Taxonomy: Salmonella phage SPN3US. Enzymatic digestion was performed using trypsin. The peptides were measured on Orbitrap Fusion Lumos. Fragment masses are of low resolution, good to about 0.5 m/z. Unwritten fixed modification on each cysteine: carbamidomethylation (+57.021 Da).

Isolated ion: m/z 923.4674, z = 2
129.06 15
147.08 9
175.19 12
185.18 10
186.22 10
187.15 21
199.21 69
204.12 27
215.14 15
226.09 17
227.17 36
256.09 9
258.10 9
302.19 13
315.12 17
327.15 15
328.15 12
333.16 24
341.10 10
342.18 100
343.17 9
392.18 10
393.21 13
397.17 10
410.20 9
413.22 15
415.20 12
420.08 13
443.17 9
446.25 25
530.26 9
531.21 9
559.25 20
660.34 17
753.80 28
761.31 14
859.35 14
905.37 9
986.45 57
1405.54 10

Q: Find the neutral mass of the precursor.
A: Computed: 1844.920 Da. Method: (m/z − 1.00728) × 2.

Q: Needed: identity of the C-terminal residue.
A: K = lysine.

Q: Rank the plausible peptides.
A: {"IIDVSGCDPQTTLLEGK": "99%"}

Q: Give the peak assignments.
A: 129.06 is y1-H2O+, 147.08 is y1+, 187.15 is y2-NH3+, 199.21 is a2+, 204.12 is y2+, 227.17 is b2+, 315.12 is y3-H2O+, 333.16 is y3+, 342.18 is b3+, 413.22 is a4+, 446.25 is y4+, 559.25 is y5+, 660.34 is y6+, 761.31 is y7+, 986.45 is y9+, 1405.54 is y13+

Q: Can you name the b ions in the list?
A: b2 and b3.

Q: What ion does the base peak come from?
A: Peak at m/z 342.18, assigned b3+: the first 3 residues (IID), charge 1+.

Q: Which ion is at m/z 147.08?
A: The ion at m/z 147.08 is y1+, corresponding to the last residue (K), charge 1+.

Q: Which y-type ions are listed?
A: y1, y2, y3, y4, y5, y6, y7, y9 and y13.